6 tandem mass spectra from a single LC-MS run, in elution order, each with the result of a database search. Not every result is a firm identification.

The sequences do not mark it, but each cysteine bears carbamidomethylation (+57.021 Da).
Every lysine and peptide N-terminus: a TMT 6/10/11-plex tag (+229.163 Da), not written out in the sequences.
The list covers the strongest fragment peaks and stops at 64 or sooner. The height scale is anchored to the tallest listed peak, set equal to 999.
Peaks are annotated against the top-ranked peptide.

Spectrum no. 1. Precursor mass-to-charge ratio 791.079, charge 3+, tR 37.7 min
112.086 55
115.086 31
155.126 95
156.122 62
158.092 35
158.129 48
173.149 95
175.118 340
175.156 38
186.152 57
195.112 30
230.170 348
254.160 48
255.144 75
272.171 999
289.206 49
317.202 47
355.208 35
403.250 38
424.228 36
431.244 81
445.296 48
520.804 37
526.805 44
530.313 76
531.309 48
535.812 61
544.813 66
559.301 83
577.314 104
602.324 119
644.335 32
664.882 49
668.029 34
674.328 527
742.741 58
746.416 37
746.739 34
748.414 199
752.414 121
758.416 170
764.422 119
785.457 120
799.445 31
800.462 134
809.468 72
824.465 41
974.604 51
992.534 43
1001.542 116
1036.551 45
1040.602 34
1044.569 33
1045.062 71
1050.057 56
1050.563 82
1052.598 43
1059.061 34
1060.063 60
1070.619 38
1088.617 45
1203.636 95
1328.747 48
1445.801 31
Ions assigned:
- y(1), 175.12
- y(2), 272.17
- y(6), 644.34
- b(1), 317.20
- b(2), 431.24
- b(3), 559.30
- y(1)-NH3, 158.09
- y(2)-H2O, 254.16
- y(2)-NH3, 255.14
- y(3)-H2O, 355.21
- y(11)-H3PO4++, 800.46
- a(1), 289.21
- a(2), 403.25
- a(3), 531.31
- int(GKD), 530.31
- immonium R-NH3, 112.09
- intact tag, 230.17
Interpretation: SNQNGKDS[+79.9663]KPSSTPR with an M+1 precursor (confidence 0.35); SNQNGKDSKPSST[+79.9663]PR with an M+1 precursor (confidence 0.20)

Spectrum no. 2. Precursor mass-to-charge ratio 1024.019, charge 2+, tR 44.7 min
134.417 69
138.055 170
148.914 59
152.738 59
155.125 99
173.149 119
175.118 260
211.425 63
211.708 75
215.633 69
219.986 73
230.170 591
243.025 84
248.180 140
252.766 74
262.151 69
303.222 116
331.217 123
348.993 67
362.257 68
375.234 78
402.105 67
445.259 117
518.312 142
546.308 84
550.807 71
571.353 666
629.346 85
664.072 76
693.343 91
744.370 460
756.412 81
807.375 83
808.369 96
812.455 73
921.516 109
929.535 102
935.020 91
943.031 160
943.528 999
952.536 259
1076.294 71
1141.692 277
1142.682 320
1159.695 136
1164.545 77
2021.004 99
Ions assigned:
- y(1), 175.12
- y(2), 262.15
- y(3), 375.23
- y(5), 571.35
- b(1), 331.22
- b(2), 445.26
- b(3), 546.31
- b(4), 693.34
- b(5), 808.37
- y(9)-H3PO4, 1141.69
- b(4)-CH4SO, 629.35
- b(5)-CH4SO, 744.37
- a(1), 303.22
- a(3), 518.31
- intact tag, 230.17
Interpretation: TNTM[+15.9949]N[+0.9840]GS[+79.9663]KSPVISR (confidence 0.75); TNTM[+15.9949]NGSKS[+79.9663]PVISR with an M+1 precursor (confidence 0.15)

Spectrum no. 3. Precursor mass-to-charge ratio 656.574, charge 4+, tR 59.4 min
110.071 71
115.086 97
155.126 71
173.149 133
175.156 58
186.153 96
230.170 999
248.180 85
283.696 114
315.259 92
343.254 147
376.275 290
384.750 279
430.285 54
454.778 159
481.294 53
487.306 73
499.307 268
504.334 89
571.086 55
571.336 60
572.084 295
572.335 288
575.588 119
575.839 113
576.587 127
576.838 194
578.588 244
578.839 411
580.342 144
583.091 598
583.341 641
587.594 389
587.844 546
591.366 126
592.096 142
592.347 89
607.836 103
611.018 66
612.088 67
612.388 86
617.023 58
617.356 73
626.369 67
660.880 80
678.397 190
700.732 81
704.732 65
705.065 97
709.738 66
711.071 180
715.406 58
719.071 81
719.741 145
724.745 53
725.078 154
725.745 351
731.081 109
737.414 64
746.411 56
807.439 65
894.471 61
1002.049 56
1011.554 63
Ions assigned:
- y(1), 376.28
- y(2), 504.33
- y(3), 591.37
- y(4), 678.40
- y(5), 807.44
- y(6), 894.47
- y(7)++, 626.37
- b(1), 343.25
- b(2), 430.29
- y(2)-NH3, 487.31
- y(8)-H3PO4++, 660.88
- b(3)-H3PO4, 499.31
- b(4)-H3PO4, 612.39
- b(5)-H3PO4++, 384.75
- a(1), 315.26
- intact tag, 230.17
Interpretation: LSS[+79.9663]LRAS[+79.9663]TS[+79.9663]KSESSQK (confidence 0.45); LSS[+79.9663]LRAST[+79.9663]S[+79.9663]KSESSQK (confidence 0.40); LSS[+79.9663]LRAS[+79.9663]T[+79.9663]SKSESSQK (confidence 0.05)

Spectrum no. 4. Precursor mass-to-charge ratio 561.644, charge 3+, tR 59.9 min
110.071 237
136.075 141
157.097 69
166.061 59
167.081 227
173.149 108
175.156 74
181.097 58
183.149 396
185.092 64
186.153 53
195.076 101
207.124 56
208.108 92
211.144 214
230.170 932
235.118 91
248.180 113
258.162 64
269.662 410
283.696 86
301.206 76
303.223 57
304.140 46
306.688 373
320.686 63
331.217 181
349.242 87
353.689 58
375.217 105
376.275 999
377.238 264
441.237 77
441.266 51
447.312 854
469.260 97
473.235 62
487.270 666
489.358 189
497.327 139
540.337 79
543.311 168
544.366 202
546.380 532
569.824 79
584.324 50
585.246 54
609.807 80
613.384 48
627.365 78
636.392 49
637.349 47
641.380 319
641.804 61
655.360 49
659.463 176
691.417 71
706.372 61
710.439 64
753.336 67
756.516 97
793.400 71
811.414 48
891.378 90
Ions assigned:
- y(1), 376.28
- y(2), 447.31
- y(3), 546.38
- y(4), 659.46
- y(5), 756.52
- b(1), 331.22
- b(3), 585.25
- b(5), 753.34
- b(3)-H3PO4, 487.27
- b(4)-H3PO4, 584.32
- b(5)-H3PO4, 655.36
- a(1), 303.22
- intact tag, 230.17
Interpretation: TSS[+79.9663]PASSPLVAK (confidence 0.70); TS[+79.9663]SPASSPLVAK (confidence 0.30)

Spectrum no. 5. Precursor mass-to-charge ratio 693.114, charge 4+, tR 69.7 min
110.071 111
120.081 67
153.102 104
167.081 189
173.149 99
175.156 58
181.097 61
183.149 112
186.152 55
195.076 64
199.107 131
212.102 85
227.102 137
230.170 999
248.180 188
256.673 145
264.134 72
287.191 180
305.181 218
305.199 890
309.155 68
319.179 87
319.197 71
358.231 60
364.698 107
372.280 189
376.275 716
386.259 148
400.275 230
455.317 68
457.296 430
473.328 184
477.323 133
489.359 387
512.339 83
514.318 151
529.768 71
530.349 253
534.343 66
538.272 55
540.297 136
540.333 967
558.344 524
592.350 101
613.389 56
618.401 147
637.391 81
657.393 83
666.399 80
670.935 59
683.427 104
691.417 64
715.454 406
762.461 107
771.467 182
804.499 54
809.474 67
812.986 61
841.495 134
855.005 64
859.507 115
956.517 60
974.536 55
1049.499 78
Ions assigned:
- y(1), 376.28
- y(2), 489.36
- y(3), 618.40
- y(4), 715.45
- y(4)++, 358.23
- y(6), 859.51
- y(7), 974.54
- y(8)++, 666.40
- y(10)++, 771.47
- b(1), 287.19
- b(2), 400.28
- b(3), 457.30
- b(4), 558.34
- y(6)-H2O, 841.50
- y(7)-H2O, 956.52
- y(8)-H2O++, 657.39
- y(10)-H2O++, 762.46
- y(11)-H3PO4++, 812.99
- b(4)-H2O, 540.33
- b(5)-H2O, 637.39
- a(2), 372.28
- a(4), 530.35
- int(TP-H2O), 181.10
- int(TP), 199.11
- int(PN), 212.10
- int(PE), 227.10
- int(PPN), 309.16
- int(PIKN[+0.9840]), 683.43
- intact tag, 230.17
Interpretation: GIGTPPNT[+79.9663]T[+79.9663]PIKN[+0.9840]GSPEIK (confidence 0.90)
Modifications: phosphorylation on T8, phosphorylation on T9 and deamidation on N13 | Formula: C108[13C]12H202N25[15N]3O41P2

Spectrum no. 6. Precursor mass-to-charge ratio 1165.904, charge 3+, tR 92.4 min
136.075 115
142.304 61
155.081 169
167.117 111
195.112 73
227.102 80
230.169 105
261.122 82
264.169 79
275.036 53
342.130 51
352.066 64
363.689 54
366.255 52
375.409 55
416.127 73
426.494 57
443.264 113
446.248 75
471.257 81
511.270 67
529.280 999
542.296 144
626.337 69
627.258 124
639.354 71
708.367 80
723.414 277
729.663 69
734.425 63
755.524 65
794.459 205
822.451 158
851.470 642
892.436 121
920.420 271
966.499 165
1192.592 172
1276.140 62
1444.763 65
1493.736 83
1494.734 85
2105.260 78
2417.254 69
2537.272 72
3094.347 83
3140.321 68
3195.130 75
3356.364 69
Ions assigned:
- y(7), 723.41
- y(9), 851.47
- y(10), 966.50
- y(12), 1192.59
- y(15), 1493.74
- b(2), 446.25
- b(3), 627.26
- b(3)-H3PO4, 529.28
- b(4)-H3PO4, 626.34
- b(6)-H3PO4, 822.45
- int(PG), 155.08
- int(PP-CO), 167.12
- int(PP), 195.11
- int(PE), 227.10
- int(PY), 261.12
- int(PEN[+0.9840]), 342.13
- int(PPYL), 471.26
- int(PPYLA), 542.30
- int(PPPYLA), 639.35
- immonium Y, 136.08
- intact tag, 230.17
- y(15) M+1, 1494.73
Interpretation: SET[+79.9663]PPVPPPPPYLASYPGFPEN[+0.9840]GAPGPPISR (confidence 0.90)
Modifications: phosphorylation on T3 and deamidation on N22 | Formula: C157[13C]4H237N35[15N]O49P

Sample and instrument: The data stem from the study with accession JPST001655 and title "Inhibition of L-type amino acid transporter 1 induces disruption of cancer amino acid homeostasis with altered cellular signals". Sampled organism(s): Homo sapiens. Conditions of this sample: material: biliary tract cancer cells; strain: KKU-100; time: 15 min; extract: Fe(III)-IMAC phosphopeptide enrichment. Enzymatic digestion was performed using trypsin. The instrument used was Q Exactive.